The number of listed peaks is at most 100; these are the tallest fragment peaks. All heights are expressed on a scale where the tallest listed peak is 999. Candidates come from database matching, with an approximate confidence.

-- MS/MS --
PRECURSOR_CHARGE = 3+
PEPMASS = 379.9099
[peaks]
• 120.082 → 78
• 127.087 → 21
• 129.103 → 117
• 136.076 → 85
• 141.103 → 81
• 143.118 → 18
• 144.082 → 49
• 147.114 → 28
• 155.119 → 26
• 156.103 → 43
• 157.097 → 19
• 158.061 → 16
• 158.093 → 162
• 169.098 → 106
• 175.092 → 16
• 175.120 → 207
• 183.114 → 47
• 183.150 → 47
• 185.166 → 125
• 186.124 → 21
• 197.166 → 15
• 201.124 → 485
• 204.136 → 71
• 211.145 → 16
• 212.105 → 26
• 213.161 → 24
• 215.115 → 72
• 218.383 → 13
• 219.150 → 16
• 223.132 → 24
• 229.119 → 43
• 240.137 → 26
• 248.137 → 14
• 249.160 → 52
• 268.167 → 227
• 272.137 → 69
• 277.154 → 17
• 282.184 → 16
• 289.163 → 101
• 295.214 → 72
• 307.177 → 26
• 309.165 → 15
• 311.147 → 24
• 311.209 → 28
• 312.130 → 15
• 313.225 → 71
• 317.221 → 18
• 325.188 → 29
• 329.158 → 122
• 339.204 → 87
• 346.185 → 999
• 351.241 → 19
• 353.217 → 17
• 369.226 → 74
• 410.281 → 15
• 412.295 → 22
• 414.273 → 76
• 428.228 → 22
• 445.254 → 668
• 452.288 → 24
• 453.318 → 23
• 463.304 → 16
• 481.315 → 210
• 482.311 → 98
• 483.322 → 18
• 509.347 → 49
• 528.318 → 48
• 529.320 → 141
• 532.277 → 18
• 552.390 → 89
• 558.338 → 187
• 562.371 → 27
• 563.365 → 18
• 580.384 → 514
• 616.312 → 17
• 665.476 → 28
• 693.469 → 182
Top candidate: KLAPAVIVGGGR
How sure: almost certain, 99%
Modified residues: none | Chemical formula: C51H92N16O13 | Explained intensity: 70% | Stretches of unproven order: K1-A3
Peak identities: 129.103: int VG-28; 141.103: int AP-28; 157.097: int VG; 158.093: y1-17; 169.098: int AP; 175.120: y1; 185.166: int VI-28; 213.161: int VI; 215.115: y2-17; 223.132: y5(2+); 240.137: int APA; 268.167: int PAV; 272.137: y3-17; 282.184: b6-17(2+); 289.163: y3; 295.214: b3-18; 313.225: b3; 329.158: y4-17; 339.204: int APAV; 346.185: y4; 353.217: int LAPA; 410.281: b4; 428.228: y5-17; 445.254: y5; 453.318: a5; 463.304: b5-18; 481.315: b5; 552.390: a6; 558.338: y6; 562.371: b6-18; 580.384: b6; 665.476: a7; 693.469: b7

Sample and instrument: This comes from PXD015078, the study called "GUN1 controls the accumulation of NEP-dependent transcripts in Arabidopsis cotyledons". The origin of the sample is Arabidopsis thaliana. Experimental condition: strain: Col-0; genotype: wild type; material: seedlings (cotyledons); treatment: none (no lincomycin); time: 6 days after sowing; extract: soluble protein fraction. The sample was digested using trypsin. The instrument in this experiment was Q Exactive.